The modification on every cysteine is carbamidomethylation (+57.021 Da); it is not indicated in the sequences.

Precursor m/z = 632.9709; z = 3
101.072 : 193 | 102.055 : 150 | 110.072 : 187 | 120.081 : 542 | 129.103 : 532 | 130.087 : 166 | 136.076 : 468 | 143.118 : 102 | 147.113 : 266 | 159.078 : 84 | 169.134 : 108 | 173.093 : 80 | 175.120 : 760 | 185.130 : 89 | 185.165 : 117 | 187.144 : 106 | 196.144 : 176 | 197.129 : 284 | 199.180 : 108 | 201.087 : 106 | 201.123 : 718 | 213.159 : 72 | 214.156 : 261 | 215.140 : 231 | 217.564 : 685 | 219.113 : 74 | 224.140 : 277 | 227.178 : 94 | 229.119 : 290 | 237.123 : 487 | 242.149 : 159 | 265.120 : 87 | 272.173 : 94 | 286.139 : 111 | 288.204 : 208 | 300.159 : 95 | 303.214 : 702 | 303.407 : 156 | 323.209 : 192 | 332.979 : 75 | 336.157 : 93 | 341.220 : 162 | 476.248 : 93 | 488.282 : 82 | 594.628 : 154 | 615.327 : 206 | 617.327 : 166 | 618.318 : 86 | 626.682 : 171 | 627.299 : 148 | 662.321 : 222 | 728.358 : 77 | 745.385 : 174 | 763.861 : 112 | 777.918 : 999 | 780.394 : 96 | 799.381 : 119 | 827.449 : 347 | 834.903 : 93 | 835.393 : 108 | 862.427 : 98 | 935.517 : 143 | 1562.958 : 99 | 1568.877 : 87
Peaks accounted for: 102.055: immonium E | 175.120: y1 | 201.123: a2 | 229.119: b2 | 300.159: b3 | 476.248: y4 | 594.628: y17^3 | 627.299: precursor-NH3^3 | 662.321: y6 | 763.861: y14^2 | 799.381: y15^2 | 834.903: y16^2 | 862.427: y8
Sequence: DLAALGDKVNSLGETAER plus a calcium ion in place of two protons (+37.947 Da), site not determined
Confidence: weak
Neutral mass: 1895.891 Da

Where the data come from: Sample: Homo sapiens. Sample conditions: material: brain tissue; clinical group: idiopathic Parkinson's disease. Proteins were subjected to digestion with trypsin. Tandem mass spectra were obtained on Q Exactive HF by means of HCD fragmentation.